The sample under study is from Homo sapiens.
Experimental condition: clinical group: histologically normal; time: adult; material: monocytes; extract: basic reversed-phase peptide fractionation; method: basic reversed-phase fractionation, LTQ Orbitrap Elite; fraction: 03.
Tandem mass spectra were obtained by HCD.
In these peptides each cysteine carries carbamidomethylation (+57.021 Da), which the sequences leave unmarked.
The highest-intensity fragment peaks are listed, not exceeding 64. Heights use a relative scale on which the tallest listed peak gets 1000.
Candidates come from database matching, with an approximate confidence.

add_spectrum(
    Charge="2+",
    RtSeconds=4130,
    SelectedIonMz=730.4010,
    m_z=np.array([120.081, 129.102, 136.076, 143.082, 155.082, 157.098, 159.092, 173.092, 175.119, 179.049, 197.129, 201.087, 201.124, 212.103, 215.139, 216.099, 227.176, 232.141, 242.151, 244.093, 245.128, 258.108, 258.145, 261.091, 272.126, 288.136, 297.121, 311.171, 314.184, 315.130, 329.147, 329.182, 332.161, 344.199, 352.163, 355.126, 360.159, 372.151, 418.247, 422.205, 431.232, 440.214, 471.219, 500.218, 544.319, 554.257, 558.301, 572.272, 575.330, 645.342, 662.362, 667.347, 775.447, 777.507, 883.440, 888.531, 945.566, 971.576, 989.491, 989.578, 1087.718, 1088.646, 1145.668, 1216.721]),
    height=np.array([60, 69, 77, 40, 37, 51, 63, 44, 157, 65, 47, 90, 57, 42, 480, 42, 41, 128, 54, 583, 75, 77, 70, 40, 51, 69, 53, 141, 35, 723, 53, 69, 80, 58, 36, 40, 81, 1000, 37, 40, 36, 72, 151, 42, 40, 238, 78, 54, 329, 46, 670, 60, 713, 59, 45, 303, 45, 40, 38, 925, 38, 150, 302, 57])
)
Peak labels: y1 +R = 175.119 | y2 +G = 232.141 | y5 +PFV = 575.330 | y6 +S = 662.362 | y7 +I = 775.447 | y8 +L = 888.531 | y9 +T = 989.578 | y10 +V = 1088.646 | y11 +G = 1145.668 | b2 +[Carbamyl]-AE = 244.093 | b3 +A = 315.130 | b4 +G = 372.151 | b5 +V = 471.219 | b6 +T = 572.272 | y3-NH3 = 314.184 | y5-NH3 = 558.301 | y6-NH3 = 645.342 | y9-H2O = 971.576 | b3-H2O = 297.121 | b6-H2O = 554.257 | b7-H2O = 667.347 | a2 = 216.099 | internal GV-CO = 129.102 | internal GV = 157.098 | internal EA-CO = 173.092 | internal TL-H2O = 197.129 | internal EA = 201.087 | internal VT = 201.124 | internal TL = 215.139 | internal LI = 227.176 | internal PF = 245.128 | internal EAG = 258.108 | internal GVT = 258.145 | internal AGVT = 329.182 | internal SPF = 332.161 | internal PFV = 344.199 | internal SPFV = 431.232 | imm F = 120.081
First choice: [Carbamyl]-AEAGVTLISPFVGR
Est. probability: 99%
Mass error: +3.0 ppm
Matched intensity: 85%
Bonds covered: 10 of 13
Protein's organism: Homo sapiens
Neutral mass: 1458.787 Da
Residues whose order the peaks leave open: A1-E2, P10-V12